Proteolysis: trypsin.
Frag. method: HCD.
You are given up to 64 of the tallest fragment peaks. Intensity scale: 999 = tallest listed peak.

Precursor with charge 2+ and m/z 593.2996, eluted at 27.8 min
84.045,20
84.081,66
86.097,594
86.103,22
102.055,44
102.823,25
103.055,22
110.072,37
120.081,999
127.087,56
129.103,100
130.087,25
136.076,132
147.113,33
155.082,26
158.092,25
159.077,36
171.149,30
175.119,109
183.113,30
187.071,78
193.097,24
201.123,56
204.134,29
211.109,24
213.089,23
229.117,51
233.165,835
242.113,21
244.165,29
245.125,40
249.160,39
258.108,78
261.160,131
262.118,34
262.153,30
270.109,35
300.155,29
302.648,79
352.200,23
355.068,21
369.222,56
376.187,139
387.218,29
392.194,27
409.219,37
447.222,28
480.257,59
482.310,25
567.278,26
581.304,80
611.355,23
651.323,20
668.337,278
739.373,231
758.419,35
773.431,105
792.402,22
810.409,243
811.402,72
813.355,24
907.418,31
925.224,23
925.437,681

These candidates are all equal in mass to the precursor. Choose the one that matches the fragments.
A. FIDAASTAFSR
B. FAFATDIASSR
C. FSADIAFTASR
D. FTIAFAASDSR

FIDAASTAFSR, candidate A.

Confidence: very high
Fragment matches:
86.097: imm(L/I)
120.081: imm(F)
158.092: y_1-NH3
159.077: internal-AS
175.119: y_1
187.071: internal-DA
201.123: internal-ID-CO
229.117: internal-ID
233.165: a_2
245.125: y_2-NH3
258.108: internal-DAA
261.160: b_2
262.153: y_2
300.155: internal-IDA
376.187: b_3
392.194: y_3-NH3
409.219: y_3
447.222: b_4
480.257: y_4
581.304: y_5
668.337: y_6
739.373: y_7
792.402: y_8-H2O
810.409: y_8
925.437: y_9